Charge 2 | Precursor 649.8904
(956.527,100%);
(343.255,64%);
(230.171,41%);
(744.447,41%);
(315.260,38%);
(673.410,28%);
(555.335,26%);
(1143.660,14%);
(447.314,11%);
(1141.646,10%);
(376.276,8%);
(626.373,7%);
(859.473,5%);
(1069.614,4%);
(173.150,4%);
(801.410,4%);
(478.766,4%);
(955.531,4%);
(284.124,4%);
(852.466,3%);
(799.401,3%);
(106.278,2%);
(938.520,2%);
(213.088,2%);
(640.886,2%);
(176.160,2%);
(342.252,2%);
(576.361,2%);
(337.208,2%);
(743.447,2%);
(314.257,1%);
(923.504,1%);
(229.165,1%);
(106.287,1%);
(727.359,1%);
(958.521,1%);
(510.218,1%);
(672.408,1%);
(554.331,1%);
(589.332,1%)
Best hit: [+229.1629]-IPDAPEAK[+229.1629]
How sure: 0.99
Formula: C53[13C]8H101N11[15N]2O17
Theoretical neutral mass: 1297.7647 Da
Error: +1.2 ppm
Explained intensity: 87%
Backbone bonds with an ion: 7 of 7
Measured neutral mass: 1297.766 Da
Peak identities:
- internal-PD, 213.09
- cleaved tag, 230.17
- internal-PDA, 284.12
- a_1, 315.26
- y_4^2, 337.21
- b_1, 343.26
- y_1, 376.28
- y_2, 447.31
- y_7^2, 478.77
- internal-PDAPE, 510.22
- b_3, 555.34
- y_3, 576.36
- b_4, 626.37
- precursor-18^2, 640.89
- y_4, 673.41
- y_5, 744.45
- b_6, 852.47
- y_6, 859.47
- b_7, 923.50
- y_7-18, 938.52
- y_7, 956.53

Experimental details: Sample origin: Chlamydomonas reinhardtii. Conditions of this sample: material: extracellular vesicles from culture medium. The digestion used trypsin. Run on Orbitrap Fusion, fragmented with HCD.